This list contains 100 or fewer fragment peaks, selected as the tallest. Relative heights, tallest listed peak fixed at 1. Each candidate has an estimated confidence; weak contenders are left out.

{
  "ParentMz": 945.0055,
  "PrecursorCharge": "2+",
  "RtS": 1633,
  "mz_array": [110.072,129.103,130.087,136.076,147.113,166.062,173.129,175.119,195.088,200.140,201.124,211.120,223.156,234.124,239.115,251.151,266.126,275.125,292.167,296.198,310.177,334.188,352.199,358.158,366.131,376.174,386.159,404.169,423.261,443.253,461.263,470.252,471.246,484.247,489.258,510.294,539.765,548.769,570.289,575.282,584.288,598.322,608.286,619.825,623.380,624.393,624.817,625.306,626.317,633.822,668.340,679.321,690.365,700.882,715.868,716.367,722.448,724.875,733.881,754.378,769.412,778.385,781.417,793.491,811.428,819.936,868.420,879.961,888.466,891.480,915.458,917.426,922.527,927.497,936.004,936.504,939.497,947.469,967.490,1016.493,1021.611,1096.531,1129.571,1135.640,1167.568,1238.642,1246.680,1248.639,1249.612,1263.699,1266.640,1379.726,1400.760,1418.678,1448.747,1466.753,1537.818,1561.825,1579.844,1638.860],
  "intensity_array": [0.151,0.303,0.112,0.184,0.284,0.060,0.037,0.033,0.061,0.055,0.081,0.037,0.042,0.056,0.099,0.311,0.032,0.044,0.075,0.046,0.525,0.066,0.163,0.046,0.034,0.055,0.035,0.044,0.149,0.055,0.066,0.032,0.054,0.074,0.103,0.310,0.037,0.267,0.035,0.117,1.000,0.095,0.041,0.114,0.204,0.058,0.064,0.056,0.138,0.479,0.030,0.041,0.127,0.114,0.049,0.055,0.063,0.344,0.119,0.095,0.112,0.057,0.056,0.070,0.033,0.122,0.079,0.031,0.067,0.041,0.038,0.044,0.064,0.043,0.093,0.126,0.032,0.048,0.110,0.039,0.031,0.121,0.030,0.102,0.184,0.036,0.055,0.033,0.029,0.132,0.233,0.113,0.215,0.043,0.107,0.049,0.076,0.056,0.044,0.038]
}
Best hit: LHTHHQNVEAVLSLYK - 99%
Matched intensity: 87% | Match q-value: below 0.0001
Labelled peaks:
imm H: 110.07
y1-H2O: 129.10
y1-NH3: 130.09
imm Y: 136.08
y1: 147.11
internal LS-CO: 173.13
internal LS: 201.12
internal HT-CO: 211.12
a2: 223.16
internal HT: 239.12
b2: 251.15
internal HQ: 266.13
internal HH: 275.13
y2-H2O: 292.17
y2: 310.18
b3-H2O: 334.19
b3: 352.20
internal HTH: 376.17
y3: 423.26
a4: 461.26
b4-H2O: 471.25
b8(2+): 484.25
b4: 489.26
y4: 510.29
b9-H2O(2+): 539.77
b9(2+): 548.77
b10-H2O(2+): 575.28
b10(2+): 584.29
a5: 598.32
y5: 623.38
b11-H2O(2+): 624.82
b11-NH3(2+): 625.31
b5: 626.32
b11(2+): 633.82
b12(2+): 690.37
y12(2+): 700.88
y6: 722.45
b13-H2O(2+): 724.88
b13(2+): 733.88
b6: 754.38
y13(2+): 769.41
b14-H2O(2+): 781.42
y7: 793.49
y14-NH3(2+): 811.43
y14(2+): 819.94
b7: 868.42
y15-NH3(2+): 879.96
y15(2+): 888.47
y8: 922.53
p-H2O(2+): 936.00
p-H2O(2+) M+1: 936.50
a8: 939.50
b8: 967.49
b9: 1096.53
y10: 1135.64
b10: 1167.57
a11: 1238.64
y11-NH3: 1246.68
b11-NH3: 1249.61
y11: 1263.70
b11: 1266.64
b12: 1379.73
y12: 1400.76
b13-H2O: 1448.75
b13: 1466.75
y13: 1537.82
b14-H2O: 1561.83
b14: 1579.84
y14: 1638.86

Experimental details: Protein cleavage by trypsin. The technique used to fragment the peptides was HCD.